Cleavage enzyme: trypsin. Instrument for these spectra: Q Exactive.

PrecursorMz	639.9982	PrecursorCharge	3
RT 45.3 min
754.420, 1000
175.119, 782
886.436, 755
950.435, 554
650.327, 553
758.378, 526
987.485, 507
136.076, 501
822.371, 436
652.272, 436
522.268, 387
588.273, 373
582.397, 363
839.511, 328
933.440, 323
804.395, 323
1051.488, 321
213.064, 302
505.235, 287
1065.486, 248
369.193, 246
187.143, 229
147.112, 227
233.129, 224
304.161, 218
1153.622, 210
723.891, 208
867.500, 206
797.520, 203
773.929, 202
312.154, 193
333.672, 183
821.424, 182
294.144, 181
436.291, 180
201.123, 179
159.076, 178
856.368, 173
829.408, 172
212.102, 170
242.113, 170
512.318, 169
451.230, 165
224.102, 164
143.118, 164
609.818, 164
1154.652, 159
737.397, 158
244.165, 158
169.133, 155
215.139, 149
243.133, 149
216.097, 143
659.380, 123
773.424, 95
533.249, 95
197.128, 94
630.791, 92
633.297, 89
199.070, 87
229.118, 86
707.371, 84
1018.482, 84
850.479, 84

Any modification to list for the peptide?
Yes. Modification list: oxidation on M13.

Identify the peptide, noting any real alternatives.
LRELQNLTGAGIM[+15.9949]NSER
Match probability: 0.99
Competing matches: none

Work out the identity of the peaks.
175.119 y1 | 304.161 y2 | 505.235 y4 | 652.272 y5 | 822.371 y7 | 950.435 y9 | 1051.488 y10 | 512.318 b4 | 754.420 b6 | 867.500 b7 | 1153.622 b11 | 707.371 b13^2 | 588.273 y5-64 | 758.378 y7-64 | 886.436 y9-64 | 987.485 y10-64 | 737.397 b6-17 | 850.479 b7-17 | 839.511 a7